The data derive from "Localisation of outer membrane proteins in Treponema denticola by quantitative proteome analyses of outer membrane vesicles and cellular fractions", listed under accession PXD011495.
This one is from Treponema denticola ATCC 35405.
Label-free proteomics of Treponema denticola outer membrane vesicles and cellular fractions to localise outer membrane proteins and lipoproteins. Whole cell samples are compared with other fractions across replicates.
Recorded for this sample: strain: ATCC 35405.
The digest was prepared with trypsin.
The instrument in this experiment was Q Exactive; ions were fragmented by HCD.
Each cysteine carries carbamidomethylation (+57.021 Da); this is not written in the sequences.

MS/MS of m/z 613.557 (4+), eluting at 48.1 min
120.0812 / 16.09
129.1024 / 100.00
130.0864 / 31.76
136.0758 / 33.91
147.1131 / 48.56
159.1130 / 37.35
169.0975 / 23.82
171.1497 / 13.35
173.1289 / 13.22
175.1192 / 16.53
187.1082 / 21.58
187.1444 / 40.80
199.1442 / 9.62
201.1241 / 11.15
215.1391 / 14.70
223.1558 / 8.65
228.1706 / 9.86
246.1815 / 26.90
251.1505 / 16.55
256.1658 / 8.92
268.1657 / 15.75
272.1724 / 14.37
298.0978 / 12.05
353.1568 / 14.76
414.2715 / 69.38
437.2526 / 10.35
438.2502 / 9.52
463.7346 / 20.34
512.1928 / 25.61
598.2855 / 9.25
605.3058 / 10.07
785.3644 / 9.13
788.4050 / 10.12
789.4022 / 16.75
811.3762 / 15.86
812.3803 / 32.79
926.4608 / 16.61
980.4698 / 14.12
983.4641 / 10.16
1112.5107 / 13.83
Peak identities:
* 147.1131 = y1
* 605.3058 = y5
* 983.4641 = y8
* 1112.5107 = y9
* 353.1568 = b3
* 785.3644 = b7
* 129.1024 = y1-H2O
* 130.0864 = y1-NH3
* 136.0758 = immonium Y
Best hit: SQHITM[+15.9949]AEVVVKEYNTGCQIK (probable)
Mods: oxidation on M6
Monoisotopic mass: 2450.1934 Da
Cleavages seen: 6 of 20
From protein: methylaspartate ammonia-lyase (TDE_2235, Q73KI3)
Location: 145-165
Protein's organism: Treponema denticola
Precursor neutral mass: 2450.199 Da
Order taken from the database: S1-H3, I4-A7, E8-K12, Y14-T16, G17-I20